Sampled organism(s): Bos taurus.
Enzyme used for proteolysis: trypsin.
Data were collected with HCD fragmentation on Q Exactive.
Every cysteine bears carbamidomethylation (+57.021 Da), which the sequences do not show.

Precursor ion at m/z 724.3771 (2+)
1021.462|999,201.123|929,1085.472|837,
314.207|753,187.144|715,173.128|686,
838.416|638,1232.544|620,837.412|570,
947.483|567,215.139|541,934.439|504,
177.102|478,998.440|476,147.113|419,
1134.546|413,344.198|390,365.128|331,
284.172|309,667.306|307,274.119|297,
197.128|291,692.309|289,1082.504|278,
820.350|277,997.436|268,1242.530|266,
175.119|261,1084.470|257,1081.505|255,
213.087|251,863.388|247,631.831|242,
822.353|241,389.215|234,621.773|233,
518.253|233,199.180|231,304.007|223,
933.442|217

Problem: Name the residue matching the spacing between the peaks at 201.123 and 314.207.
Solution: Delta = 113.084; match: leucine or isoleucine (L/I) (residue mass 113.084).

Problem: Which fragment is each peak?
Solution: y1 at 147.113 | y3 at 389.215 | y4 at 518.253 | y7 at 863.388 | y9 at 1021.462 | y10 at 1134.546 | b2 at 201.123 | b3 at 314.207 | a2 at 173.128

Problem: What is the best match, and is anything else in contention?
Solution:
- SLLLGTDMVENQK [0.99]